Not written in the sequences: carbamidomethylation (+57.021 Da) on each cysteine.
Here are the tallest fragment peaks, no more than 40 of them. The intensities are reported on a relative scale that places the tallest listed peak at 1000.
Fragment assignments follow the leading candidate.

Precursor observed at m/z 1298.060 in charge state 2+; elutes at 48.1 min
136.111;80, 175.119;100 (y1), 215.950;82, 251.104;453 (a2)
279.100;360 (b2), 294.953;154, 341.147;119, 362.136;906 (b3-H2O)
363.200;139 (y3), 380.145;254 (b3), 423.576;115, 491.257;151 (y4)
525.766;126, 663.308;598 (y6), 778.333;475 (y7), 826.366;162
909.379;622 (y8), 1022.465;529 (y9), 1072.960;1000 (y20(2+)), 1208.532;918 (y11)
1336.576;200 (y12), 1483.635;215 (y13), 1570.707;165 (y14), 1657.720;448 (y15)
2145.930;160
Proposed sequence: N(deam)YTAPSATMSSFQGELMDGDQTSR [almost certain]
Molecular formula: C106H163N29O43S2
Backbone bonds with an ion: 15 of 23
Protein: E3 ubiquitin-protein ligase RNF34 (RNF34, Q969K3)
Organism: Homo sapiens

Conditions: The material is from Homo sapiens. Method used for fragmentation: HCD.